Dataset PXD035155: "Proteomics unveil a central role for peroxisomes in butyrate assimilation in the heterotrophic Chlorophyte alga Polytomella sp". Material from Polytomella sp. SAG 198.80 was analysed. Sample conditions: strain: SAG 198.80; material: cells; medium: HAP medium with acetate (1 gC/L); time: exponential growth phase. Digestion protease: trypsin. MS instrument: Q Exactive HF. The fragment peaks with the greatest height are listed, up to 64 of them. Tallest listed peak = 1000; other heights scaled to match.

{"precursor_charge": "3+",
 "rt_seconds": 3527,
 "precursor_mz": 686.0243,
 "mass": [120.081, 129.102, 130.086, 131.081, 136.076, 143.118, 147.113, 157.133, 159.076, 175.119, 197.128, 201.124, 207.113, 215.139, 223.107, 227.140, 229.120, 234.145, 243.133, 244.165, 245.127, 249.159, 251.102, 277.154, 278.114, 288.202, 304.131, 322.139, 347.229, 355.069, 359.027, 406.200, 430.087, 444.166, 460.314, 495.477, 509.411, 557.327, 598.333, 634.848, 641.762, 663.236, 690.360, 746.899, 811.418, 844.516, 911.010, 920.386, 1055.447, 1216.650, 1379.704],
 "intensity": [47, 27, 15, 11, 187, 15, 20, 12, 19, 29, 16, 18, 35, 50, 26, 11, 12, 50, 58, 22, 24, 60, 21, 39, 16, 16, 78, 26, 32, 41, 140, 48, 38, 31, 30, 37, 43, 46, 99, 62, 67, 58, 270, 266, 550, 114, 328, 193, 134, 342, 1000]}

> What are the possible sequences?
{"ASYLEIYNEEIRDLLSK": "secure"}

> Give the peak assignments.
147.113,y1
234.145,y2
347.229,y3
460.314,y4
844.516,y7
1216.650,y10
1379.704,y11
690.360,y11^2
746.899,y12^2
811.418,y13^2
159.076,b2
322.139,b3
129.102,y1-H2O
130.086,y1-NH3
557.327,y5-H2O
304.131,b3-H2O
131.081,a2
201.124,internal-LS
215.139,internal-LE-CO
223.107,internal-SY-CO
229.120,internal-DL
243.133,internal-LE
249.159,internal-YL-CO
251.102,internal-SY
277.154,internal-YL
278.114,internal-YN
136.076,imm(Y)

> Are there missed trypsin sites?
The missed-cleavage count is 1, with no cut after R12.

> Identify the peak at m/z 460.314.
The ion y4 accounts for m/z 460.314: the last 4 residues (LLSK), charge 1+.

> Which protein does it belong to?
Kinesin-like protein (PPAR00522_LOCUS997, A0A7S0UPB0, Polytomella parva), residues 141 to 157.

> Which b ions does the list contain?
b2 and b3.